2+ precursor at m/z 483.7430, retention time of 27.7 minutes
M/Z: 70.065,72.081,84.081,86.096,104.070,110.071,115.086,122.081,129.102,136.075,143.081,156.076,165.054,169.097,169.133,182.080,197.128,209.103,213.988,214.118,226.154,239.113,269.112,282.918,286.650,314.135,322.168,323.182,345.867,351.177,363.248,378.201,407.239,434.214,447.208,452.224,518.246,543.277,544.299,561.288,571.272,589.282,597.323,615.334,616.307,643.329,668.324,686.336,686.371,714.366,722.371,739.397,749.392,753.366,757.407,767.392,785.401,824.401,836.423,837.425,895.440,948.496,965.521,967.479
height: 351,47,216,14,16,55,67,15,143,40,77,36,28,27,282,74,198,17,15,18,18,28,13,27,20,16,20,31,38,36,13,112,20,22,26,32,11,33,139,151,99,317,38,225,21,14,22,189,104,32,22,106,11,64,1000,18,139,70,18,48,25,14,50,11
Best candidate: AAAHTHPVY - confident
PTMs: none
Chemical formula: C44H63N13O12
Mass error: -0.5 ppm
Intensity explained: 60%
Measured neutral mass: 965.471 Da
Order taken from the database: none
Annotation:
imm P	70.065
imm V	72.081
imm H	110.071
a2	115.086
imm Y	136.075
b2	143.081
y1	182.080
b3	214.118
a4	323.182
b4	351.177
y3	378.201
b5-H2O	434.214
internal AHTH	447.208
b5	452.224
a6	561.288
b6-H2O	571.272
b6	589.282
y5	616.307
b7-H2O	668.324
b7	686.336
y6	753.366
a8	757.407
b8-H2O	767.392
b8	785.401
y7	824.401
y8	895.440

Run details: Organisms in this study: Homo sapiens and Human immunodeficiency virus 1. HLA class I-peptide complexes immunoprecipitated with W6/32 from infected cells, acid-eluted, RP-HPLC pre-fractionated into odd/even pools; nanoLC C18 60 min gradient, Q Exactive HF-X DDA, HCD. Recorded for this sample: strain: CD4.221-C*12:02; material: B lymphoblastoid cells; treatment: HIV-1 NL4-3 infection; genotype: virus wild type; time: 3 days post infection; extract: HLA class I peptides (W6/32 immunoprecipitation); fraction: odd fraction pool. No protease was used to prepare these peptides.